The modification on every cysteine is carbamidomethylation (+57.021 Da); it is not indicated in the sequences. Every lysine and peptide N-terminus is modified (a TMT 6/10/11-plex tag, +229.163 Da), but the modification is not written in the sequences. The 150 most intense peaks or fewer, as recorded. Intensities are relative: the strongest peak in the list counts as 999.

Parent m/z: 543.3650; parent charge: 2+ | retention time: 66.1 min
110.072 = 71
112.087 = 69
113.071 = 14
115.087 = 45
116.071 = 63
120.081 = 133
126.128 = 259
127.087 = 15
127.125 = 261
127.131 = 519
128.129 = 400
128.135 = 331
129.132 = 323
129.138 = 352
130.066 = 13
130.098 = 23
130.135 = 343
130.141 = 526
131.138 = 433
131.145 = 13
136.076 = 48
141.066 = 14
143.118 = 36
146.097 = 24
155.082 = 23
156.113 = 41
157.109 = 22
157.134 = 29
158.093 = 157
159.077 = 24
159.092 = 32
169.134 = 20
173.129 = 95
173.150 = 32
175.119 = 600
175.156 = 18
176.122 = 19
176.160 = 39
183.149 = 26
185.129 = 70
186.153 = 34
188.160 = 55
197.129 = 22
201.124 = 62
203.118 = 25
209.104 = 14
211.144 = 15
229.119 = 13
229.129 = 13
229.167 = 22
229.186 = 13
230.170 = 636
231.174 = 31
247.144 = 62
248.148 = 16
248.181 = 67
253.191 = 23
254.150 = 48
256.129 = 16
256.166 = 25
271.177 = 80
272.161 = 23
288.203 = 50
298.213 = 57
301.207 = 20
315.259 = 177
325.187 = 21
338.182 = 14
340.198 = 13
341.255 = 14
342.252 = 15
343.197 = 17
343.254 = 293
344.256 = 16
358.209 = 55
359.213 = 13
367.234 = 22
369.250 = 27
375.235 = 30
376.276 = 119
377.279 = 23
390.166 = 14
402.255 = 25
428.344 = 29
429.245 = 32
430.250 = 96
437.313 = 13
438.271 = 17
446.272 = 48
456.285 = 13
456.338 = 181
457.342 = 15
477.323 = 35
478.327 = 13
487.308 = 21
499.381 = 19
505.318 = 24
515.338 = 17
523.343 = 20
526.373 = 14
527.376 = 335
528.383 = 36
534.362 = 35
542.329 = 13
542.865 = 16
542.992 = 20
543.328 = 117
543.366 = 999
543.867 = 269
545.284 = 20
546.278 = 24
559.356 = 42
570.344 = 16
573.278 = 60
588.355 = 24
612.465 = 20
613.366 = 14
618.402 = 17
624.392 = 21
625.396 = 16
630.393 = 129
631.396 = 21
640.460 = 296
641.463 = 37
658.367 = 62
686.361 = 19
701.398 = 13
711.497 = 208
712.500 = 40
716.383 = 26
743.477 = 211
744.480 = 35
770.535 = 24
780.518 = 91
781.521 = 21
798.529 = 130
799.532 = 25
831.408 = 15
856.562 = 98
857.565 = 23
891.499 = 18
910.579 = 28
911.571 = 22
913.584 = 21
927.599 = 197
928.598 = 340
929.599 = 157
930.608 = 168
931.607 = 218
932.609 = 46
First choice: LIALASLR, probability 0.99
Molecular formula: C47[13C]4H93N12[15N]O12
Calculated mass: 1084.7171 Da
Precursor mass error: -1.5 ppm
From protein: PBS lyase HEAT-like repeat (Synpcc7942_1721, Q31MG8)
Species: Synechococcus elongatus
Stretches of unproven order: none
Interpreted peaks:
543.366 prec++
230.170 cleaved tag
175.119 y1+
130.141 reporter ion
127.131 reporter ion
131.138 reporter ion
128.129 reporter ion
129.138 reporter ion
130.135 reporter ion
527.376 b3+
128.135 reporter ion
129.132 reporter ion
640.460 b4+
343.254 b1+
543.867 prec++ iso1
127.125 reporter ion
126.128 reporter ion
743.477 y7+
711.497 b5+
456.338 b2+
315.259 a1+
158.093 y1-NH3+
798.529 b6+
630.393 y6+
173.129 internal SL-CO
780.518 b6-H2O+
271.177 y2-NH3+
185.129 internal IA
112.087 imm. R-NH3
201.124 internal SL
298.213 internal IAL
358.209 y3-NH3+
288.203 y2+
254.150 internal LAS-H2O
446.272 y4+
559.356 y5+
712.500 b5+ iso1
641.463 b4+ iso1
528.383 b3+ iso1
534.362 prec-H2O++
744.480 y7+ iso1
429.245 y4-NH3+
231.174 cleaved tag iso1
375.235 y3+
157.134 internal IA-CO
428.344 a2+
369.250 internal IALA
799.532 b6+ iso1
256.166 internal ALA
770.535 a6+
159.077 internal AS
272.161 internal LAS
157.109 y1-H2O+
781.521 b6-H2O+ iso1
631.396 y6+ iso1
612.465 a4+
499.381 a3+
176.122 y1+ iso1
343.197 internal ALAS
344.256 b1+ iso1
457.342 b2+ iso1
613.366 y6-NH3+
141.066 internal AS-H2O
131.145 reporter ion
359.213 y3-NH3+ iso1

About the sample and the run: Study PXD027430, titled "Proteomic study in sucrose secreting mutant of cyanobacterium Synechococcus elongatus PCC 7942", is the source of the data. Sample from Synechococcus elongatus PCC 7942 = FACHB-805. The sample: strain: PCC 7942. enzyme=trypsin. For these measurements the instrument was Q Exactive HF.